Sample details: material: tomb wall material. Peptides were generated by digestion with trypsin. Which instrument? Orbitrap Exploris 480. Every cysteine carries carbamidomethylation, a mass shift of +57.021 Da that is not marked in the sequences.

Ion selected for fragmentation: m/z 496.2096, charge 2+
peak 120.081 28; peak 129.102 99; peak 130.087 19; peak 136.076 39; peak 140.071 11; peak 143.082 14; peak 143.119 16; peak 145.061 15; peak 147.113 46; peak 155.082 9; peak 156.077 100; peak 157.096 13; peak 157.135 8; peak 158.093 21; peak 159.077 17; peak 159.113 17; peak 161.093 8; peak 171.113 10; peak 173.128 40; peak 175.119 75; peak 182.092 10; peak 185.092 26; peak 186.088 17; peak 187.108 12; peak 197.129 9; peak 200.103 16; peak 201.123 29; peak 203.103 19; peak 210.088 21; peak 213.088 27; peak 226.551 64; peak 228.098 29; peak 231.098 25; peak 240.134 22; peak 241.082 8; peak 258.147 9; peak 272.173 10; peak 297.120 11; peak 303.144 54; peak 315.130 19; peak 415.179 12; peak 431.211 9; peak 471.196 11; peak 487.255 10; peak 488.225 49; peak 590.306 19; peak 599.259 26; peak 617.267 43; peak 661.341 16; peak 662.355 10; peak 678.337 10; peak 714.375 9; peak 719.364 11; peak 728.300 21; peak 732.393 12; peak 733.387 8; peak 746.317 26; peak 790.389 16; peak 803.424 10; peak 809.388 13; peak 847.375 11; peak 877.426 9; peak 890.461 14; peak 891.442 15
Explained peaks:
156.08,y1
303.14,y2
488.23,y4
617.27,y5
228.10,b3-H2O
120.08,imm F
599.26,y5-H2O
746.32,y6
728.30,y6-H2O
315.13,int EGQ
145.06,b2
415.18,y7-H2O++
471.20,y4-NH3
297.12,int EGQ-H2O
431.21,y3
Possible identities:
* GSTEEGQFH | near certain, 99%
Modified residues: none
Precursor error: +0.4 ppm
Matched intensity: 32%